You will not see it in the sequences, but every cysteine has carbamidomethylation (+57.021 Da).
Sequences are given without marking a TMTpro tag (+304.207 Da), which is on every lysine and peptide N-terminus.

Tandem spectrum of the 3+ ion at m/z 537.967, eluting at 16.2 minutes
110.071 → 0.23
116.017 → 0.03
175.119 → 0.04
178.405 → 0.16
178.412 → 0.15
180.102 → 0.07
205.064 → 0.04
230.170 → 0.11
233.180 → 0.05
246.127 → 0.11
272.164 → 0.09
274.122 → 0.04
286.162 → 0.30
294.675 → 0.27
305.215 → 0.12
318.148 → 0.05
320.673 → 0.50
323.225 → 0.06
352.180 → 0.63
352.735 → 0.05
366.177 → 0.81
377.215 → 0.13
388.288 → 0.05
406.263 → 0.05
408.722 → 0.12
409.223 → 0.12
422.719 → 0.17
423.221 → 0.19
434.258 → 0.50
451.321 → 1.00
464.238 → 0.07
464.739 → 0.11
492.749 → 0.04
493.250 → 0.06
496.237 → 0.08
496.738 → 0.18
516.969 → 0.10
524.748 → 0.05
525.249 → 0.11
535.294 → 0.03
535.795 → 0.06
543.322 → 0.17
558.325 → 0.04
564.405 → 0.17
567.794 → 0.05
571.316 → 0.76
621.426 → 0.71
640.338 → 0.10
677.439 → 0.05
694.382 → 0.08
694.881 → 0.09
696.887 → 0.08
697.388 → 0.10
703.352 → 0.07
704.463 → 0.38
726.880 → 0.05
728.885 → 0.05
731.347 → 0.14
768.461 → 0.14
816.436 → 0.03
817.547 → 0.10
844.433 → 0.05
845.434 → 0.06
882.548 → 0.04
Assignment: EHCLM(ox)GIK (very strong, 99%)
Molecular formula: C57[13C]14H120N14[15N]4O19S2; Theoretical neutral mass: 1610.8770 Da; Backbone bonds with an ion: 7 of 7; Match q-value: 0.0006; Source protein: N(6)-adenosine-methyltransferase non-catalytic subunit METTL14 (METTL14, Q9HCE5); Organism: Homo sapiens; Precursor neutral mass: 1610.879 Da; Order not fixed by the main ion series: none
Fragment ions: y(1) = 451.32, b(3)++ = 366.18, b(2) = 571.32, y(3) = 621.43, b(1) = 434.26, y(4)-CH4SO = 704.46, b(2)++ = 286.16, imm(H) = 110.07, y(2) = 564.41, a(2) = 543.32, b(4)++ = 422.72, b(3) = 731.35, y(4) = 768.46, cleaved tag = 305.22, int(CL-CO) = 246.13, y(5)-CH4SO = 817.55, b(5)++ = 496.24, a(3) = 703.35, b(6)++ = 524.75, int(LM(ox)G) = 318.15, b(4) = 844.43, a(1) = 406.26, int(CL) = 274.12, int(M(ox)G) = 205.06, a(4) = 816.44

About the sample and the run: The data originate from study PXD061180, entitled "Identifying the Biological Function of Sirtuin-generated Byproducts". Sampled organism(s): Homo sapiens. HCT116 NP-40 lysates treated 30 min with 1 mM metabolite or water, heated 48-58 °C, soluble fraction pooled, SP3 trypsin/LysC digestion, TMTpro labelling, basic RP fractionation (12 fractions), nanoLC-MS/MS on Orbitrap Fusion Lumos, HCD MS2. Recorded for this sample: strain: HCT116; material: cell lysate; extract: soluble fraction after 48-58 °C heat gradient; multiplexed treatments: water control, O-acetyl-ADP-ribose, ADP-ribose, nicotinamide, NAD, AMP (1 mM each). Enzymatic digestion was performed using trypsin. Measured on Orbitrap Fusion Lumos (HCD).